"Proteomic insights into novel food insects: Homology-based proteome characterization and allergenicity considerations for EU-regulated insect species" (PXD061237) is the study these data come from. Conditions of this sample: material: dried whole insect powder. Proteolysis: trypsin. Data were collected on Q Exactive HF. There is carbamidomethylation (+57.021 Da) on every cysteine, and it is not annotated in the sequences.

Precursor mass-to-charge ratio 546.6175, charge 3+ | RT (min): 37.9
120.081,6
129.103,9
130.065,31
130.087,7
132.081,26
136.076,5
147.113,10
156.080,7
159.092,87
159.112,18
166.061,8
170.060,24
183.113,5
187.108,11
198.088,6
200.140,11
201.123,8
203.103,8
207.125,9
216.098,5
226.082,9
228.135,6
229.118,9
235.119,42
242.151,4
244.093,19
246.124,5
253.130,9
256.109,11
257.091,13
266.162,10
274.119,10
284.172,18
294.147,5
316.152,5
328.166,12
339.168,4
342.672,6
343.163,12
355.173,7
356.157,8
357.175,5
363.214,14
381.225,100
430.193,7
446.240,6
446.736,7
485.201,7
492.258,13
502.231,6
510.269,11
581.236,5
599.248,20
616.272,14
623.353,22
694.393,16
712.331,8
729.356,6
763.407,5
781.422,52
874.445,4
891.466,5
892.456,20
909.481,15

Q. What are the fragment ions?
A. {"y1-H2O": 129.103, "y1-NH3": 130.087, "y1": 147.113, "Imm-W": 159.092, "int SV-CO": 159.112, "int SV": 187.108, "int QS-H2O": 198.088, "int NI-CO": 200.140, "int VE-CO": 201.123, "int PH-CO": 207.125, "int QS": 216.098, "int EN-H2O": 226.082, "int NI": 228.135, "int VE": 229.118, "int PH": 235.119, "int IQ": 242.151, "int EN": 244.093, "a2": 246.124, "b2-H2O": 256.109, "y2-H2O": 266.162, "b2": 274.119, "y2": 284.172, "int SVE": 316.152, "int ENI-H2O": 339.168, "int VEN": 343.163, "b3-H2O": 355.173, "int ENI": 357.175, "y3-H2O": 363.214, "y3": 381.225, "int SVEN": 430.193, "y8-H2O^2+": 446.240, "y4-H2O": 492.258, "b4": 502.231, "y4": 510.269, "b5-NH3": 599.248, "b5": 616.272, "y5": 623.353, "y6": 694.393, "b6-NH3": 712.331, "b6": 729.356, "y7-H2O": 763.407, "y7": 781.422, "y8-H2O": 891.466, "y8-NH3": 892.456, "y8": 909.481}

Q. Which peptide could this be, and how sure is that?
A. WSVENIQSALEPHK [99%]

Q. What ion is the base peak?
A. Peak m/z 381.225 -> y3: the last 3 residues (PHK), charge 1+.